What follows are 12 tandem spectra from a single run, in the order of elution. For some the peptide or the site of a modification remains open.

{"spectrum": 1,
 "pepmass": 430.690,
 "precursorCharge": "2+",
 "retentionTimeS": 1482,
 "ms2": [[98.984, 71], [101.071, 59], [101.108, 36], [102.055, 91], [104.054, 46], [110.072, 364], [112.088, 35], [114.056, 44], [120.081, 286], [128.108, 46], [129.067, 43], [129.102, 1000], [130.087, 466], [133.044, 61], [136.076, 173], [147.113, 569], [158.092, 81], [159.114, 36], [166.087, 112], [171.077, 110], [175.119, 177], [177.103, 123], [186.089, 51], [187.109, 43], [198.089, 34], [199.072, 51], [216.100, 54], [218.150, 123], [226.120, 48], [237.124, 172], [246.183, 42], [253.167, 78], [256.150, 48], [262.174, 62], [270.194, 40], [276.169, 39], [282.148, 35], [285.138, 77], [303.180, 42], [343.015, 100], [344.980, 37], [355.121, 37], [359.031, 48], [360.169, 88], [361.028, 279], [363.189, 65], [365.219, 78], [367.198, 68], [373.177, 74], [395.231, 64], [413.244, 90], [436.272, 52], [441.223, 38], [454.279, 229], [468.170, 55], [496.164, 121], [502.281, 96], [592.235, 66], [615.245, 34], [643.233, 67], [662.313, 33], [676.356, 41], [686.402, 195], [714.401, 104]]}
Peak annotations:
  101.108 Imm-K
  110.072 Imm-H
  114.056 a1
  120.081 Imm-F
  129.102 y1-H2O
  130.087 y1-NH3
  133.044 Imm-C(cam)
  147.113 y1
  171.077 a2
  199.072 b2
  218.150 y2
  355.121 GC(cam)H internal
  360.169 y6 2+
  365.219 y3
  468.170 a4
  496.164 b4
  502.281 y4
  643.233 b5
  662.313 y5
Interpretation: (+26)-DGC(cam)HFAK
Estimated confidence: fairly high, 85%
Backbone bonds with an ion: 6 of 6
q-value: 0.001

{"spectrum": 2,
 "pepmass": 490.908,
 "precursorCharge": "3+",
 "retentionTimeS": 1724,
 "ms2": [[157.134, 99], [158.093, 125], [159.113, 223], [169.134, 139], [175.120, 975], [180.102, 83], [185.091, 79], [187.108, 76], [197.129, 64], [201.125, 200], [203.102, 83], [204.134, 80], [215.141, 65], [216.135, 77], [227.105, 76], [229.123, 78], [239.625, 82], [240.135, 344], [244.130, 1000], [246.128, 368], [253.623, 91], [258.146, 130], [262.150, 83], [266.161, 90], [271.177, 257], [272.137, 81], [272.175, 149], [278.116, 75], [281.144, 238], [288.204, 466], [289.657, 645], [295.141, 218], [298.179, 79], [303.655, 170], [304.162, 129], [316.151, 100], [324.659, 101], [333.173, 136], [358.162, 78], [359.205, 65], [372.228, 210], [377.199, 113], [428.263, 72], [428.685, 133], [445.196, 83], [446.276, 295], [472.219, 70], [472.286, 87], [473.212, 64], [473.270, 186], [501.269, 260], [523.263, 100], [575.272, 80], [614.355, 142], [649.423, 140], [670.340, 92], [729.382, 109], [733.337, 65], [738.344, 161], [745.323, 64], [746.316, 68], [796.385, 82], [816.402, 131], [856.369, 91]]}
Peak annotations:
  227.105 y2-NH3
  244.130 y2
  253.623 b4-NH3 2+
  266.161 b2
  316.151 SDI internal
  358.162 DIE internal
  372.228 y3
  377.199 b3-H2O
  428.685 b7 2+
  445.196 SDIE internal
  501.269 y4
  523.263 b4
  614.355 y5
  729.382 y6
  816.402 y7
  856.369 b7
Interpretation: HKEQMSDIEKPQ via the M+1 peak
Estimated confidence: high, 99%
Backbone bonds with an ion: 8 of 11
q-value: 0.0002
Protein match: ATP synthase F1 subunit epsilon (778527, A0FDQ6)

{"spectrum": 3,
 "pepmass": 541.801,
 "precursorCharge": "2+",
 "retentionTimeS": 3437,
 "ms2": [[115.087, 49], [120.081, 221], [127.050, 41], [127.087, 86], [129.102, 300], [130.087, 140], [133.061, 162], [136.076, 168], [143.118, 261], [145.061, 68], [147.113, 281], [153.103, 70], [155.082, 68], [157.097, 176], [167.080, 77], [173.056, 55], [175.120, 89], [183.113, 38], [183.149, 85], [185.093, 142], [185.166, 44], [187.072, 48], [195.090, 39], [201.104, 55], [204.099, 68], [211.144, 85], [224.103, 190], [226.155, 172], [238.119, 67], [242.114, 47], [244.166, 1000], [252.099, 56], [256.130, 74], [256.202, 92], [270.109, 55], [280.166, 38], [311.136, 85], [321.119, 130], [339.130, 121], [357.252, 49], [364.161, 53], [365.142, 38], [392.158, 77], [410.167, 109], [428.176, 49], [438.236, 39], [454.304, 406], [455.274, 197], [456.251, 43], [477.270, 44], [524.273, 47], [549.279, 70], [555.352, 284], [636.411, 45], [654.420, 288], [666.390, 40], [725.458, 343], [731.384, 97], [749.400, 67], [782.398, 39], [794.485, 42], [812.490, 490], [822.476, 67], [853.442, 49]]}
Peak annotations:
  127.087 GP-CO internal
  129.102 y1-H2O
  130.087 y1-NH3
  145.061 a2
  147.113 y1
  155.082 GP internal
  157.097 PS-CO internal
  167.080 PS-H2O internal
  173.056 b2
  183.149 PL-CO internal
  185.093 PS internal
  211.144 PL internal
  226.155 y2-H2O
  238.119 PSA-H2O internal
  242.114 a3
  244.166 y2
  252.099 b3-H2O
  256.130 PSA internal
  270.109 b3
  339.130 b4-H2O
  357.252 y3
  410.167 b5-H2O
  428.176 b5
  454.304 y4
  455.274 y9 2+
  555.352 y5
  636.411 y6-H2O
  654.420 y6
  725.458 y7
  794.485 y8-H2O
  812.490 y8
Interpretation: DGPSAVTPLPK via the M+1 peak
Estimated confidence: high, 99%
Backbone bonds with an ion: 9 of 10
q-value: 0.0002
Protein match: Programmed cell death protein 4 (A0A8R2M764)

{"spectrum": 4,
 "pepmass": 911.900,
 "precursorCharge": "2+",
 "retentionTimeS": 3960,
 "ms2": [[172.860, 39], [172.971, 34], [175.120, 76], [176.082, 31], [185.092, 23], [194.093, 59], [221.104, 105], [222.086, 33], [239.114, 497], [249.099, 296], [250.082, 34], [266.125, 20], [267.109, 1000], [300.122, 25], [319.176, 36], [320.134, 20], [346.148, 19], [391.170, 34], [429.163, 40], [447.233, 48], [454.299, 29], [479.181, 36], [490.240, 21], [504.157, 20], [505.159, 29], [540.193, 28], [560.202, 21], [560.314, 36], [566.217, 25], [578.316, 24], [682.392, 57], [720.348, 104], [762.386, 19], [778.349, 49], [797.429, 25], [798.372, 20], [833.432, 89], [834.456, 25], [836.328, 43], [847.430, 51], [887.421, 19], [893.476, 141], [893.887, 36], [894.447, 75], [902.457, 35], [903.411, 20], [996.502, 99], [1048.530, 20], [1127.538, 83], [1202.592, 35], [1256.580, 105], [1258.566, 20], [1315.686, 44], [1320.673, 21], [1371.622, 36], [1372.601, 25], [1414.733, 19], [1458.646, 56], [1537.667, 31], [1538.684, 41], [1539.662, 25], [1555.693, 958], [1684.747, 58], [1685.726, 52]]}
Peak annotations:
  175.120 y1
  185.092 PS internal
  239.114 a2
  249.099 b2-H2O
  267.109 b2
  300.122 PSD internal
  319.176 y3
  346.148 b3-H2O
  429.163 EPSD internal
  447.233 y4
  490.240 y8-NH3 2+
  560.202 PSDEM internal
  560.314 y5
  566.217 b5
  720.348 y6
  778.349 y13 2+
  833.432 y7
  996.502 y8
  1127.538 y9
  1256.580 y10
  1458.646 y12
  1555.693 y13
  1684.747 y14
Interpretation: HEPSDEMYLC(cam)IQSGR via the M+1 peak
Estimated confidence: high, 99%
Backbone bonds with an ion: 12 of 14
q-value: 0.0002
Protein match: ATP-citrate synthase (A0A8R2R5N8)

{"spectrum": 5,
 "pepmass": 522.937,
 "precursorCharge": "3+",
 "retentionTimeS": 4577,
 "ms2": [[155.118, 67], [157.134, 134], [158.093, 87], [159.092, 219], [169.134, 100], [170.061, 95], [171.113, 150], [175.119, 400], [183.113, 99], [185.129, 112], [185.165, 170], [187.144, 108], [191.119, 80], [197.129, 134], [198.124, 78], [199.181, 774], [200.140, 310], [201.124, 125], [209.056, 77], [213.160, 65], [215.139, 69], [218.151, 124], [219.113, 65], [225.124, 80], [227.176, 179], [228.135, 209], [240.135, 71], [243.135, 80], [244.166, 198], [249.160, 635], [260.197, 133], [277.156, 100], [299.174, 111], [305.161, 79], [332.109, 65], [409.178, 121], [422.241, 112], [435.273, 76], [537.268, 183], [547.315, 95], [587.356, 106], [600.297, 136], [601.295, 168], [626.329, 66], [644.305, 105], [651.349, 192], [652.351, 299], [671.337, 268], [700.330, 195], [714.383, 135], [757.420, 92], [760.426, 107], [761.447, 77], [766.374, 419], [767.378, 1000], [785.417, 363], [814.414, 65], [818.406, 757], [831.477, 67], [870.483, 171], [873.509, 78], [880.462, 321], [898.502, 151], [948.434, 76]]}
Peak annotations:
  183.113 y3 2+
  200.140 a2
  201.124 y2-NH3
  218.151 y2
  228.135 b2
  299.174 b3
  422.241 y4
  537.268 y5
  626.329 b6
  700.330 y6
Interpretation: NIAVNNAGLYN(deam)GFAK
Estimated confidence: low, 45%

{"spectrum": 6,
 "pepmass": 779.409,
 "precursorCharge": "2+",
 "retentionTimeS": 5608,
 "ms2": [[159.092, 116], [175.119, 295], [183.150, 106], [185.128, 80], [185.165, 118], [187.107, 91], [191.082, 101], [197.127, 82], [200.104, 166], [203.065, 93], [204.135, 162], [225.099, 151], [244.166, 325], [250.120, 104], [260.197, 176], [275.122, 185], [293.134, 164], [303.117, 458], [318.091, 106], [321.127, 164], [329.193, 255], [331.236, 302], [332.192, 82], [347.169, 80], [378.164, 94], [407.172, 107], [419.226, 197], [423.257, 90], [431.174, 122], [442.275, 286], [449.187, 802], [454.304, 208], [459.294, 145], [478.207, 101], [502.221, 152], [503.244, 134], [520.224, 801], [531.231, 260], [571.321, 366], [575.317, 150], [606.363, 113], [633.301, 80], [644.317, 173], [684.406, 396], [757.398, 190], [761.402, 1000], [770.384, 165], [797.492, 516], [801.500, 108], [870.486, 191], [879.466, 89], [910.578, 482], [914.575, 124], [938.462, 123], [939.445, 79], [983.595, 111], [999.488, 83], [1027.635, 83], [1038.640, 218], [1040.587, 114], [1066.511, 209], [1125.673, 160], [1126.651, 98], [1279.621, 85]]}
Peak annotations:
  175.119 y1
  203.065 b2
  318.091 b3
  329.193 y3
  442.275 y4
  571.321 y5
  684.406 y6
  770.384 p-NH3 2+
  797.492 y7
  910.578 y8
  1038.640 y9
  1125.673 y10
Interpretation: SN(deam)DNSQLLIEIGPR via the M+1 peak
Estimated confidence: medium, 80%
Not ruled out: SNDNSQLLIEIGPR via the M+2 peak (very low, 5%)
Protein match: Phosphoribosylformylglycinamidine synthase (A0A8R1WNH8)

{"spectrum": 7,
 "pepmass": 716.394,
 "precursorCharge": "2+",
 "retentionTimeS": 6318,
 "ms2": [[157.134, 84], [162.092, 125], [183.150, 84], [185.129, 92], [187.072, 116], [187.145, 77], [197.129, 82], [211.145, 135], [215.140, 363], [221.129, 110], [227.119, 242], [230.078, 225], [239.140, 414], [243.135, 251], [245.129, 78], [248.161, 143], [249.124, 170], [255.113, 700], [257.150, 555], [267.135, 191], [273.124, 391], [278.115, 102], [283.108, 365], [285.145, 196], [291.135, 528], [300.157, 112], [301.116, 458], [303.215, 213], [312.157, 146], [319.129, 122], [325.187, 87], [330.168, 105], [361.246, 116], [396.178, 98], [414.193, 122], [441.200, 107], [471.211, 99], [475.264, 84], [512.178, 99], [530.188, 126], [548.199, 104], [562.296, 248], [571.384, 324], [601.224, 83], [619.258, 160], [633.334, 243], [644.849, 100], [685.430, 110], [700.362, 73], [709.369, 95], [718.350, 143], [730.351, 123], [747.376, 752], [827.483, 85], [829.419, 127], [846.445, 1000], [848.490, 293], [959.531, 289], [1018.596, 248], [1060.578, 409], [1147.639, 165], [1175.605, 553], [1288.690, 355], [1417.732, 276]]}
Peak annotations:
  248.161 y2
  257.150 a2
  267.135 b2-H2O
  285.145 b2
  361.246 y3
  396.178 b3-H2O
  414.193 b3
  471.211 b4
  571.384 y5
  685.430 y6
  848.490 y7
  1018.596 y9
  1147.639 y10
Interpretation: (ac)-ELEGIYNPIITK
Estimated confidence: medium, 80%

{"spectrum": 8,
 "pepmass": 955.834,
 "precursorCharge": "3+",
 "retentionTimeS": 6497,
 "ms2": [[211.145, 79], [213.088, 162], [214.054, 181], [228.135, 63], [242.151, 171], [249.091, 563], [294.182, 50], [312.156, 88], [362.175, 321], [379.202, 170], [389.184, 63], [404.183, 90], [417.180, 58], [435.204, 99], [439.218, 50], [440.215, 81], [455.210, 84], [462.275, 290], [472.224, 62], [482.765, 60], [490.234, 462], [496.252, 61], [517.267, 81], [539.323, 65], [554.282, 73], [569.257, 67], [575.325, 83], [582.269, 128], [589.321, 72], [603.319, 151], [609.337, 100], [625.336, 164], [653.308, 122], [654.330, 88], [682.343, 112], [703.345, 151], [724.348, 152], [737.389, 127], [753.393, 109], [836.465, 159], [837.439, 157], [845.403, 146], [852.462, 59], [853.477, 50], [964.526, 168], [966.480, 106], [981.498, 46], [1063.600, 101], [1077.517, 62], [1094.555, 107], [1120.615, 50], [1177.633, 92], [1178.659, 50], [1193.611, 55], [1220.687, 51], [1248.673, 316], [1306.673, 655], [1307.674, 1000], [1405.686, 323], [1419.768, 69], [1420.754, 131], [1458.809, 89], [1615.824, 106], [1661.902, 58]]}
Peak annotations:
  312.156 PDV internal
  435.204 y3
  440.215 PDVQ internal
  482.765 b9 2+
  496.252 b5
  569.257 PDVQE internal
  582.269 y4
  589.321 b12 2+
  609.337 b6
  653.308 y5
  682.343 PDVQEL internal
  703.345 y12 2+
  724.348 y6
  737.389 b7
  836.465 b8
  837.439 y7
  964.526 b9
  966.480 y8
  1063.600 b10
  1077.517 y9-NH3
  1120.615 b11
  1177.633 b12
  1193.611 y10
  1248.673 b13
  1405.686 y12
  1458.809 b15
  1615.824 y14
Interpretation: STGLHIQVQVGGAPLPDVQELAAFC(cam)QK via the M+2 peak
Estimated confidence: high, 99%
Backbone bonds with an ion: 17 of 26
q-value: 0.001

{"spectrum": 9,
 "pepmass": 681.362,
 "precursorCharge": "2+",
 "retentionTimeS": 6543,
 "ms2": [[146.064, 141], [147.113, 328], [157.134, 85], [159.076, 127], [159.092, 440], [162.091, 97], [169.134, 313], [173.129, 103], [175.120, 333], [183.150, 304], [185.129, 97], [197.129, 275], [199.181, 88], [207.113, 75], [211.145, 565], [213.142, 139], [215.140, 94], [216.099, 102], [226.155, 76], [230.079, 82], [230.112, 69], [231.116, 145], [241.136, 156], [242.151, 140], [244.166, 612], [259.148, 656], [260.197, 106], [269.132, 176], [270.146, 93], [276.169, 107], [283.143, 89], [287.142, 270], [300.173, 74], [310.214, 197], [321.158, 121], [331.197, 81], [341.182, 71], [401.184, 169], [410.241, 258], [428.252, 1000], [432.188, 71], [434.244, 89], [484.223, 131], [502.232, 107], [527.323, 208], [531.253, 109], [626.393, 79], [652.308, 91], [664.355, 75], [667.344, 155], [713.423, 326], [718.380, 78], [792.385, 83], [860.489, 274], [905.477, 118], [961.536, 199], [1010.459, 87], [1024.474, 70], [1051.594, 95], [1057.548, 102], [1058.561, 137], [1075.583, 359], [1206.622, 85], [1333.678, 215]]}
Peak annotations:
  147.113 y1
  169.134 VP-CO internal
  197.129 VP internal
  216.099 NT internal
  226.155 y2-H2O
  244.166 y2
  259.148 a2
  269.132 b2-H2O
  287.142 b2
  331.197 y3
  401.184 b3
  410.241 y4-H2O
  428.252 y4
  484.223 b4-H2O
  502.232 b4
  527.323 y5
  626.393 y6
  713.423 y7
  860.489 y8
  961.536 y9
  1058.561 y10-NH3
  1075.583 y10
  1206.622 y11
Interpretation: (ac)-IMNTFSVVPSPK
Estimated confidence: fairly high, 85%
Backbone bonds with an ion: 11 of 11
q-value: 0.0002

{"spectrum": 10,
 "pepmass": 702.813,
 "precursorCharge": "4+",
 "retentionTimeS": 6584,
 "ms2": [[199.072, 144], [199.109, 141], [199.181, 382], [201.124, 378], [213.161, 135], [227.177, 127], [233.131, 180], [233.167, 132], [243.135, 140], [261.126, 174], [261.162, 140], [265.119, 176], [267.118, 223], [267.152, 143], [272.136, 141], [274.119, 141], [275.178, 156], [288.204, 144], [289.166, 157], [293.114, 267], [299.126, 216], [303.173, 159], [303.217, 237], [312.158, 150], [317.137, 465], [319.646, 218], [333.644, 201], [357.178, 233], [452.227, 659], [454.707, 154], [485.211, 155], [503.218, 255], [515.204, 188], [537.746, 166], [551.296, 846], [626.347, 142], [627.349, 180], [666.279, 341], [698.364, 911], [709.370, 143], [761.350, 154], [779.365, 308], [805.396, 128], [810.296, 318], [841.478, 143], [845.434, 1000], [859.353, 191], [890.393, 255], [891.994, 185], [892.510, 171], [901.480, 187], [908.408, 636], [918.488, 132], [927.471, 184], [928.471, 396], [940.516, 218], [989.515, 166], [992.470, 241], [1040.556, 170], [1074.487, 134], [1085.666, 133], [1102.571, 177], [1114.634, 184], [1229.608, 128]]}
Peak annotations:
  243.135 LE internal
  265.119 YE-CO internal
  272.136 y2-NH3
  289.166 y2
  293.114 YE internal
  299.126 b2-H2O
  317.137 b2
  333.644 b4 2+
  452.227 y3
  454.707 b6 2+
  485.211 b3-H2O
  503.218 b3
  537.746 b8-H2O 2+
  551.296 y4
  666.279 b4
  698.364 y5
  761.350 b5-H2O
  779.365 b5
  845.434 y6
  859.353 b13 2+
  890.393 b6-H2O
  908.408 b6
  928.471 y7-CH4SO
  992.470 y7
  1074.487 b8-H2O
Interpretation: (ac)-HHWYLEPSMYESDVM(ox)FFVYNR
Estimated confidence: fairly high, 85%
Backbone bonds with an ion: 12 of 20
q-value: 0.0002

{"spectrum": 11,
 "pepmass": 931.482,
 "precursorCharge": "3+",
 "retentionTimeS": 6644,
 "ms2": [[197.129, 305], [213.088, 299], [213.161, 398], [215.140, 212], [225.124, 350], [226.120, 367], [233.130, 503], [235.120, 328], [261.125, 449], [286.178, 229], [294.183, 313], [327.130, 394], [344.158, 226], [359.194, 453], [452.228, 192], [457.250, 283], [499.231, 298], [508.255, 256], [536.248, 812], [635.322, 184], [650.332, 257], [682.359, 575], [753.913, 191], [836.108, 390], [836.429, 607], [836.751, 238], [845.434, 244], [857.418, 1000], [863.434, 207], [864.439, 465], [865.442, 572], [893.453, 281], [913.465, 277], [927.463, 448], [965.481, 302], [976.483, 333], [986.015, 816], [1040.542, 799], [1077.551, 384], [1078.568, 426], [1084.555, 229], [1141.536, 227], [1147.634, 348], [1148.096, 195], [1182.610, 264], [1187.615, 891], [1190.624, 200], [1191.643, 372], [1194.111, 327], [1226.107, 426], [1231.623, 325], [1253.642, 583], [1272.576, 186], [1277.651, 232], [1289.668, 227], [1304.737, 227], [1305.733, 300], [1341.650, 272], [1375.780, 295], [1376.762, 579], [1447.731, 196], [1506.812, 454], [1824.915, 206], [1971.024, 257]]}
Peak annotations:
  213.161 b2
  359.194 y3
  499.231 PHYT internal
  635.322 PYLFN internal
  845.434 b14-H2O 2+
  857.418 y7
  927.463 b8
  1040.542 b9
  1084.555 y9
  1187.615 b10
  1231.623 y10
  1447.731 b12
Interpretation: VLVYHEGELFPYLFNIPHYTPDK via the M+1 peak
Estimated confidence: fairly high, 90%
Backbone bonds with an ion: 9 of 22
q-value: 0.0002

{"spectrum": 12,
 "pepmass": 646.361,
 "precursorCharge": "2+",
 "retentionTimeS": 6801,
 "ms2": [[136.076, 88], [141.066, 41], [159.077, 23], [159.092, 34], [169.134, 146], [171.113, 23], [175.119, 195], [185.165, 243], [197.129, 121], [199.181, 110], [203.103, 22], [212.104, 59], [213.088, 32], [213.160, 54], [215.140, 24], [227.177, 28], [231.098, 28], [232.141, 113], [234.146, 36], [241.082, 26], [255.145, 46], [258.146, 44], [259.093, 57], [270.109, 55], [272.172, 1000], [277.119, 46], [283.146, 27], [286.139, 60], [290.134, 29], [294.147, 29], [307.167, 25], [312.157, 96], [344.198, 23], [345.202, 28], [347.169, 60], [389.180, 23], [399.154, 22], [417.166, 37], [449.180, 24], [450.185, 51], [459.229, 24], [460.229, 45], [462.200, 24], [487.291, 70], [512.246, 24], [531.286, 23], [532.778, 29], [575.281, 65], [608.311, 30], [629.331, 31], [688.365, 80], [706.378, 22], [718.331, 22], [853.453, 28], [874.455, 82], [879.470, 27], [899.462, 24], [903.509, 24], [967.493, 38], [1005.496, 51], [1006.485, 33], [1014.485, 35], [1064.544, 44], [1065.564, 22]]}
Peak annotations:
  199.181 a2
  227.177 b2
  234.146 y2
  532.778 y9 2+
  706.378 y6
  853.453 y7
  967.493 y8
  1064.544 y9
Interpretation: IIPNFLDMISK via the M+1 peak
Estimated confidence: medium, 65%

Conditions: Taxon: Bombyx mori. Sample details: material: whole animal; time: pupa, day 3 post-pupation; stage: pupa. Proteolysis: trypsin. Fragmentation was carried out by HCD, with Orbitrap Exploris 480 as the instrument.